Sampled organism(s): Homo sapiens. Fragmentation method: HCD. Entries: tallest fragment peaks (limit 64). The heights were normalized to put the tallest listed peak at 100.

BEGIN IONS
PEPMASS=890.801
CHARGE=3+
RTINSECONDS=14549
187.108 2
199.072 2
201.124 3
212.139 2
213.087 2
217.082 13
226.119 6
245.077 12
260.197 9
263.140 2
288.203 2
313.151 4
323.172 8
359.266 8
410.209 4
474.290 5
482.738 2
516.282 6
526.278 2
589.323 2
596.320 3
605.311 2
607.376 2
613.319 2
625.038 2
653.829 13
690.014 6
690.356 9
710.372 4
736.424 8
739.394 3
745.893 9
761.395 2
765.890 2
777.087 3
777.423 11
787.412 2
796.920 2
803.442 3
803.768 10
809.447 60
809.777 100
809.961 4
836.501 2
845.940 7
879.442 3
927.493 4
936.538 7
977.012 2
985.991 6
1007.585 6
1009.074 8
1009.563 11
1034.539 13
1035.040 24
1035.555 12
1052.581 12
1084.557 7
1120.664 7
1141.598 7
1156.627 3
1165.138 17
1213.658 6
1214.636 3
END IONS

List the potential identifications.
DEPPQSPWDRVKDLATVYVDVLK (confidence 99%)

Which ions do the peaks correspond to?
- a2, 217.08
- b2, 245.08
- y2, 260.20
- PQS internal, 313.15
- PPQ internal, 323.17
- y3, 359.27
- y4, 474.29
- y6, 736.42
- y20^3, 777.09
- y21^3, 809.45
- y21^3 isotope, 809.78
- y8, 936.54
- y9, 1007.59
- y17^2, 1009.07
- y18^2, 1052.58
- y10, 1120.66
- y20-17^2, 1156.63
- y20^2, 1165.14
- y21^2, 1213.66